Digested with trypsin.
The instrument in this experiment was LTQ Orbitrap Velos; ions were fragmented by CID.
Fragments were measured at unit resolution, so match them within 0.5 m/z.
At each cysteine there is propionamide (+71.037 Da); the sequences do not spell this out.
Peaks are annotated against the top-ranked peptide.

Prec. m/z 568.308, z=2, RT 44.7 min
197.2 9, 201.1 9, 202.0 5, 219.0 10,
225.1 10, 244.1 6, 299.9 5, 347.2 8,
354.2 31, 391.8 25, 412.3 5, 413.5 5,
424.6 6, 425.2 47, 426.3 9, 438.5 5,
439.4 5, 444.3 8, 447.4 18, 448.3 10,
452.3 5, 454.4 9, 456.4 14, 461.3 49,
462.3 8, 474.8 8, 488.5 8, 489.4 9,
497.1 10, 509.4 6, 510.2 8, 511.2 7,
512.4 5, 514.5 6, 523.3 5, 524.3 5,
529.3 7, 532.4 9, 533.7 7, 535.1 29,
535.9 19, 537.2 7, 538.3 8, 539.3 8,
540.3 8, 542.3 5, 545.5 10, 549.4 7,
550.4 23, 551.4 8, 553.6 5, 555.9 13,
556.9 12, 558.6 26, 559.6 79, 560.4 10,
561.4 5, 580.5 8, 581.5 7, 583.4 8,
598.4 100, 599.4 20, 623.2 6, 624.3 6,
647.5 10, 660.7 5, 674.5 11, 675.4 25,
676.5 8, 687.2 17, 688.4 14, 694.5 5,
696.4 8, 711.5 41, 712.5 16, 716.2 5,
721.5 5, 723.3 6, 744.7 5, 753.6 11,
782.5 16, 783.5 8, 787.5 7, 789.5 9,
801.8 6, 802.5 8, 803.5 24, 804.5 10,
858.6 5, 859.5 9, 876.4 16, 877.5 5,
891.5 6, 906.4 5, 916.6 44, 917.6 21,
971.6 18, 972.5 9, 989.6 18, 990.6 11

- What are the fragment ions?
  347.2,y3
461.3,y4
598.4,y5
711.5,y6
782.5,y7
391.8,y7²⁺
456.4,y8²⁺
225.1,b2
354.2,b3
425.2,b4
538.3,b5
675.4,b6
789.5,b7
876.4,b8
989.6,b9
444.3,y4-NH3
694.5,y6-NH3
859.5,b8-NH3
971.6,b9-H2O
197.2,a2
559.6,p-H2O²⁺
426.3,b4+i
462.3,y4+i
599.4,y5+i
676.5,b6+i
712.5,y6+i
783.5,y7+i
877.5,b8+i
990.6,b9+i

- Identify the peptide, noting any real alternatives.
  (pyro)-QLEALHNSLK
Estimated confidence: 99%
Other candidates: n/a

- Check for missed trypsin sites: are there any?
  Missed cleavages: none.

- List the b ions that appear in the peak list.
  b2, b3, b4, b5, b6, b7, b8 and b9.

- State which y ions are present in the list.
  y3, y4, y5, y6, y7 and y8.